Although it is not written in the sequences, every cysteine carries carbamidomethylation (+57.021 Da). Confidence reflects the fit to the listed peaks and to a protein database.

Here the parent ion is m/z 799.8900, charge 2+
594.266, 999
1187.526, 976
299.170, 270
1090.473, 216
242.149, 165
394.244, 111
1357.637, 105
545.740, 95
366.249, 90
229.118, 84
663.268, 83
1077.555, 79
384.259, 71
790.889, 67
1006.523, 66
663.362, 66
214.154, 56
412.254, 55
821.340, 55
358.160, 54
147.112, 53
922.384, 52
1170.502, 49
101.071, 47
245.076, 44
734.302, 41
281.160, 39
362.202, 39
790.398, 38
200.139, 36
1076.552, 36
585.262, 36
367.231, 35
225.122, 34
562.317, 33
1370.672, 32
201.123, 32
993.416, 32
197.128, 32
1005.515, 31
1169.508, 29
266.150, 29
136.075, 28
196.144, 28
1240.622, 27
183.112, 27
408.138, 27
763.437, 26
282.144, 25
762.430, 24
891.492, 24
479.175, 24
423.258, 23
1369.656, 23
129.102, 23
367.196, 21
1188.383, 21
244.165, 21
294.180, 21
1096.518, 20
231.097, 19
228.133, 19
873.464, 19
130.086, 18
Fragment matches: a(1) = 101.07 | a(2) = 214.15 | b(2)-NH3 = 225.12 | b(2) = 242.15 | internal PPA = 266.15 | b(3)-H2O = 281.16 | b(3)-NH3 = 282.14 | b(3) = 299.17 | internal PPAT = 367.20 | a(4) = 384.26 | b(4)-H2O = 394.24 | b(4) = 412.25 | y(10) 2+ = 545.74 | y(11)-H2O 2+ = 585.26 | y(11) 2+ = 594.27 | y(5) = 663.27 | y(6) = 734.30 | prec-H2O 2+ = 790.89 | y(7) = 821.34 | y(8) = 922.38 | y(9) = 993.42 | y(10) = 1090.47 | y(11)-H2O = 1169.51 | y(11)-NH3 = 1170.50 | y(11) = 1187.53 | y(13) = 1357.64
Ranking:
1. QLGLPPATSAPCCAR (prob. 99%)
Calculated mass: 1597.7705 Da
Error: -3.1 ppm
Explained intensity: 74%
Bond coverage: 9 of 14
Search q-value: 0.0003
Source protein: Deleted in malignant brain tumors 1 protein-like (LOC116299051, A0A6P8I4Q3)
Residues: 168-182
Precursor neutral mass: 1597.765 Da
Order not shown by the fragments: Q1-L2, P11-R15

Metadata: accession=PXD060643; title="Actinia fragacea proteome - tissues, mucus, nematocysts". The biological source of the sample is Actinia fragacea. Sample details: material: nematocysts; extract: SDT buffer protein extract, trypsin digest. enzyme=trypsin. MS used: Q Exactive HF.